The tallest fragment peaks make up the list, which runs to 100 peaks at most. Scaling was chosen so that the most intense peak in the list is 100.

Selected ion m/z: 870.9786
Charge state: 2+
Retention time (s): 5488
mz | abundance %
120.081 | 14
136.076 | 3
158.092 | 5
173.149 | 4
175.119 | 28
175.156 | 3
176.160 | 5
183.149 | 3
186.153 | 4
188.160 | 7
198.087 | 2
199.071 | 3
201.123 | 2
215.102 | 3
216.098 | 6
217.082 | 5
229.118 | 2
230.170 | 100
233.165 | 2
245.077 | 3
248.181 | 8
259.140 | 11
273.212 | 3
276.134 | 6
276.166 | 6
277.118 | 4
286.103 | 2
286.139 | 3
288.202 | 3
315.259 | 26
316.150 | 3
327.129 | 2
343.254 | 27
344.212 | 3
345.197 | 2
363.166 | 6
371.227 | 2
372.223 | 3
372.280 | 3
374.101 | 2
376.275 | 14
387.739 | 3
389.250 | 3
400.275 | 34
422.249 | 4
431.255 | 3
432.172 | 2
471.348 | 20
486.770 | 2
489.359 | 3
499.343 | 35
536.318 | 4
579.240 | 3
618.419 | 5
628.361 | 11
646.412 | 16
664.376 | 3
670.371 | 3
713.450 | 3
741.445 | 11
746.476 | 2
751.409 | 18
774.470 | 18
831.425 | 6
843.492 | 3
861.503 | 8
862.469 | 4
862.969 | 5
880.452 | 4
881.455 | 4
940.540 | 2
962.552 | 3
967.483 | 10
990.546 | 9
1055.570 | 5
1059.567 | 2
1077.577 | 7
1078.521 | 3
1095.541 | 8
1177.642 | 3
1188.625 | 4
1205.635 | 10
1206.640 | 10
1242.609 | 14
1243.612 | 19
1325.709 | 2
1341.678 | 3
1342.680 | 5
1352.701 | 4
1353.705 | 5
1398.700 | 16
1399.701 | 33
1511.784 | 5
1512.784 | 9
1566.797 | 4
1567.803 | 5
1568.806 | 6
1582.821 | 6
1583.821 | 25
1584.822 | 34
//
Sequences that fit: {"(tmt)-LGVFQSESQFITR": 0.99}
PTMs: a TMT 6/10/11-plex tag on the N-terminus; Molecular formula: C76[13C]4H126N19[15N]O23; Calculated mass: 1739.9409 Da; Mass error: +1.0 ppm; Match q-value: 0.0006; Source protein: Alpha-galactosidase (CT24026, Q7K127); Position in protein: 391-403; Observed mass: 1739.943 Da; Stretches of unproven order: none
What each peak is:
  175.119 y1+
  276.166 y2+
  389.250 y3+
  536.318 y4+
  664.376 y5+
  751.409 y6+
  880.452 y7+
  967.483 y8+
  1095.541 y9+
  1242.609 y10+
  1341.678 y11+
  1398.700 y12+
  343.254 b1+
  400.275 b2+
  499.343 b3+
  646.412 b4+
  774.470 b5+
  861.503 b6+
  990.546 b7+
  1077.577 b8+
  1205.635 b9+
  1352.701 b10+
  158.092 y1-NH3+
  259.140 y2-NH3+
  372.223 y3-NH3+
  1078.521 y9-NH3+
  843.492 b6-H2O+
  1059.567 b8-H2O+
  315.259 a1+
  372.280 a2+
  471.348 a3+
  618.419 a4+
  746.476 a5+
  962.552 a7+
  1177.642 a9+
  862.469 p-NH3++
  198.087 int QS-H2O
  199.071 int SE-H2O
  216.098 int QS
  217.082 int SE
  276.134 int FQ
  363.166 int FQS
  432.172 int QSES
  120.081 imm. F
  230.170 tag ion
  862.969 p-NH3++ M+1
  1206.640 b9+ M+1
  1243.612 y10+ M+1
  1342.680 y11+ M+1
  1353.705 b10+ M+1

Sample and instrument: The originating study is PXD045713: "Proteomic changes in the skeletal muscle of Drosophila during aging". The sample was taken from Drosophila melanogaster. Proteins were digested with trypsin. The spectra come from Orbitrap Fusion, and fragmentation was by HCD.